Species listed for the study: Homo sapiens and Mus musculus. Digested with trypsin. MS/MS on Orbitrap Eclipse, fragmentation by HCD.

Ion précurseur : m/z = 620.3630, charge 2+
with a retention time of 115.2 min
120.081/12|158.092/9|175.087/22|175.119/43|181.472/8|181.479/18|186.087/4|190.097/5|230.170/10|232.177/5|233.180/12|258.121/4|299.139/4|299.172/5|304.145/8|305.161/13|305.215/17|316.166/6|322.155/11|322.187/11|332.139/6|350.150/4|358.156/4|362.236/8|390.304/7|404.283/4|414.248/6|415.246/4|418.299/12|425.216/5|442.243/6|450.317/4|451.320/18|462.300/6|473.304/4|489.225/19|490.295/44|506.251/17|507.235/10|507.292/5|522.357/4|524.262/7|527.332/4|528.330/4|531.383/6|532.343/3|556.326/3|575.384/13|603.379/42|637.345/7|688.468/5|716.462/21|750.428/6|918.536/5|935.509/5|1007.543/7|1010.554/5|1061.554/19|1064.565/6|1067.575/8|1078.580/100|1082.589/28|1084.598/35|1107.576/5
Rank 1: [TMTpro]-GQILW[Oxidation]FR (strong)
Mods: a TMTpro tag on the N-terminus and oxidation on W5
Elemental formula: C53[13C]7H91N13[15N]2O13
Calculated monoisotopic mass: 1238.7096 Da
Precursor error: +1.5 ppm
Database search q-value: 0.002
Precursor neutral mass: 1238.711 Da
Ions assigned: immonium F at 120.08, y1-NH3 at 158.09, y1 at 175.12, y2-NH3 at 305.16, intact tag at 305.22, y2 at 322.19, b1 at 362.24, a2 at 462.30, b2 at 490.30, y3-H2O at 506.25, y3-NH3 at 507.24, y3 at 524.26, a3 at 575.38, b3 at 603.38, y4 at 637.35, a4 at 688.47, b4 at 716.46, y5 at 750.43, b5 at 918.54